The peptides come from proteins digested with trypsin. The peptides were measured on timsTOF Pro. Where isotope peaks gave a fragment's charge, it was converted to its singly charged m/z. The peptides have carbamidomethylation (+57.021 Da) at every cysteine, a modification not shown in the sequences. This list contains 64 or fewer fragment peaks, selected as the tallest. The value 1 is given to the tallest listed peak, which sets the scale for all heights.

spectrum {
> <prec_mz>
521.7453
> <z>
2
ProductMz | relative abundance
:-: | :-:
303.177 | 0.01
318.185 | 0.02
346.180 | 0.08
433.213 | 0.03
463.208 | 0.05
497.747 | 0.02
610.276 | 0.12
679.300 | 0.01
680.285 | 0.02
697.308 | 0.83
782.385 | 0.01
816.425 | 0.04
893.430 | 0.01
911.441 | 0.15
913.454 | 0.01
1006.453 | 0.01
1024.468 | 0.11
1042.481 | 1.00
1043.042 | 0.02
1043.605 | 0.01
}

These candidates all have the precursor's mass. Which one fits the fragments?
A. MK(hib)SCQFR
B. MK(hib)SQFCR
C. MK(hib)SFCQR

MK(hib)SFCQR, listed as C. b and y ions with a match: 5 for A, 5 for B and 7 for C.

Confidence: high, 90%
Assigned peaks: 303.177 = y2+; 463.208 = y3+; 610.276 = y4+; 697.308 = y5+; 911.441 = y6+; 346.180 = b2+; 433.213 = b3+; 679.300 = y5-H2O+; 680.285 = y5-NH3+; 893.430 = y6-H2O+; 318.185 = a2+; 1042.481 = parent+